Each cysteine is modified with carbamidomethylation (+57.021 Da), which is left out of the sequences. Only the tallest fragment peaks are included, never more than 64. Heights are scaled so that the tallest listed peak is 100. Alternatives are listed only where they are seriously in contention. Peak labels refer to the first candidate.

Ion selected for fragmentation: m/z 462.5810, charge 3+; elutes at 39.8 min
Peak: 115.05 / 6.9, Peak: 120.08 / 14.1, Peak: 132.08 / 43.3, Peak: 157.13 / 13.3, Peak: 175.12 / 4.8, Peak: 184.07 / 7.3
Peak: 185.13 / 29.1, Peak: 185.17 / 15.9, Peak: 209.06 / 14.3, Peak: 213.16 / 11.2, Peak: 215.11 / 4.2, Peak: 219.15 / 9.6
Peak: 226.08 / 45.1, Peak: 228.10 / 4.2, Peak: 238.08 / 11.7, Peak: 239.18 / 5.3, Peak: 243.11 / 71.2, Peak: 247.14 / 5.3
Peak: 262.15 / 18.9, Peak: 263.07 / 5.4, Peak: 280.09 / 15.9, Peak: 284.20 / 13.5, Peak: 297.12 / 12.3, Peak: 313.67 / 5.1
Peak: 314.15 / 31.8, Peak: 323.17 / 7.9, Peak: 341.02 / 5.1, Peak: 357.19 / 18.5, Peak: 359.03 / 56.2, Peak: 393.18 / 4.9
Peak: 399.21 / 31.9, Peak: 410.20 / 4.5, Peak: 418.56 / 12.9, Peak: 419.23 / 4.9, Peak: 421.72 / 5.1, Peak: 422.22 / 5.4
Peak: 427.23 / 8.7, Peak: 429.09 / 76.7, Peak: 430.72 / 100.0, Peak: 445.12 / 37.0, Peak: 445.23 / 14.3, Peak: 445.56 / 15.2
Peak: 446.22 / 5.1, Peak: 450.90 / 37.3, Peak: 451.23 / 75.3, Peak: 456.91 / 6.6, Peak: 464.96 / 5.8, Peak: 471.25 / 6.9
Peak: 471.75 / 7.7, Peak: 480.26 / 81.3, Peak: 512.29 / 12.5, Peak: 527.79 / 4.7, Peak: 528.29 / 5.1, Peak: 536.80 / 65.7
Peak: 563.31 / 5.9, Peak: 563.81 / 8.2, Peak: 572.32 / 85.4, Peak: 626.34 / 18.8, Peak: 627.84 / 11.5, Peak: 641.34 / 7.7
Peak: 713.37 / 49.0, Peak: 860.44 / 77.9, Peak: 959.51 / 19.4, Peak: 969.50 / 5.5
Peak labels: 175.12 -> y1+ +R | 262.15 -> y2+ +S | 399.21 -> y3+ +H | 512.29 -> y4+ +L | 626.34 -> y5+ +N | 313.67 -> y5++ | 713.37 -> y6+ +S | 357.19 -> y6++ | 860.44 -> y7+ +F | 430.72 -> y7++ | 959.51 -> y8+ +V | 480.26 -> y8++ | 536.80 -> y9++ +L | 572.32 -> y10++ +A | 243.11 -> b2+ +NQ | 314.15 -> b3+ +A | 427.23 -> b4+ +L | 421.72 -> y7-H2O++ | 471.25 -> y8-H2O++ | 471.75 -> y8-NH3++ | 527.79 -> y9-H2O++ | 528.29 -> y9-NH3++ | 563.31 -> y10-H2O++ | 563.81 -> y10-NH3++ | 627.84 -> y11-NH3++ | 226.08 -> b2-NH3+ | 297.12 -> b3-NH3+ | 410.20 -> b4-NH3+ | 215.11 -> a2+ | 456.91 -> p-NH3+++ | 157.13 -> internal-AL-CO | 185.13 -> internal-AL | 185.17 -> internal-LV-CO | 213.16 -> internal-LV | 219.15 -> internal-VF-CO | 247.14 -> internal-VF | 284.20 -> internal-ALV | 120.08 -> immonium F | 422.22 -> y7-H2O++ iso1
Rank 1: NQALVFSNLHSR
Reliability: 99%
Other candidates: none close
PTMs: none
Monoisotopic mass: 1384.7211 Da
Matched intensity: 66%
Species: Homo sapiens
Measured neutral mass: 1384.721 Da
Order not shown by the fragments: N1-Q2

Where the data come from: The sample originates from Homo sapiens. How were the ions fragmented? By HCD.